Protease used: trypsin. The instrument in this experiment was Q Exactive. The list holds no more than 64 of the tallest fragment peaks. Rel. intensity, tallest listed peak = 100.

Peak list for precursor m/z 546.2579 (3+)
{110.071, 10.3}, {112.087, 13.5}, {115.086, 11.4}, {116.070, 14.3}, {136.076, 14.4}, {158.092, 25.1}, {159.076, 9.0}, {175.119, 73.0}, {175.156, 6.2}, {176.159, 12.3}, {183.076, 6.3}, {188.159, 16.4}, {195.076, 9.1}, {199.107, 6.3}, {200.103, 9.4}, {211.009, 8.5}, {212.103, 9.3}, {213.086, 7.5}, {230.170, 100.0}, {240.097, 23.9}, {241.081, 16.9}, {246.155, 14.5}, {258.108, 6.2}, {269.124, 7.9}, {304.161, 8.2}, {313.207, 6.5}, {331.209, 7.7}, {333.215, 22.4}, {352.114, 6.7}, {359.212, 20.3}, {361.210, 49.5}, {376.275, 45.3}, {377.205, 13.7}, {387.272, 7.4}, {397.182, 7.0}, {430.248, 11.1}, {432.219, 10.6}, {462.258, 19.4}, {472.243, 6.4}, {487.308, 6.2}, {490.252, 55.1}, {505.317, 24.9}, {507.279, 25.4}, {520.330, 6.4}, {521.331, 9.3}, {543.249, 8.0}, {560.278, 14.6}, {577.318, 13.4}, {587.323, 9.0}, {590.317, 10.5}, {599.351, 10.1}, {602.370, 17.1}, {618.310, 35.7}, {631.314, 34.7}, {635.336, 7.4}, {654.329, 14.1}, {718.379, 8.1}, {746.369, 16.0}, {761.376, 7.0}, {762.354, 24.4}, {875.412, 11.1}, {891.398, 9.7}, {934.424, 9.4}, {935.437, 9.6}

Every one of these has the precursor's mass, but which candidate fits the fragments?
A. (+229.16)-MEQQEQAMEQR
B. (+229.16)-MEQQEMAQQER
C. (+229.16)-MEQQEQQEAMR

Choice B ((+229.16)-MEQQEMAQQER). b and y ions matched in the spectrum: 9 for A, 12 for B and 8 for C.

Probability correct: 99%
Ion assignments: 175.119 is y1; 304.161 is y2; 432.219 is y3; 560.278 is y4; 631.314 is y5; 762.354 is y6; 891.398 is y7; 361.210 is b1; 490.252 is b2; 618.310 is b3; 746.369 is b4; 875.412 is b5; 158.092 is y1-NH3; 543.249 is y4-NH3; 472.243 is b2-H2O; 333.215 is a1; 462.258 is a2; 590.317 is a3; 718.379 is a4; 200.103 is internal-AQ; 240.097 is internal-EQ-H2O; 258.108 is internal-EQ; 112.087 is immonium R-NH3; 230.170 is intact tag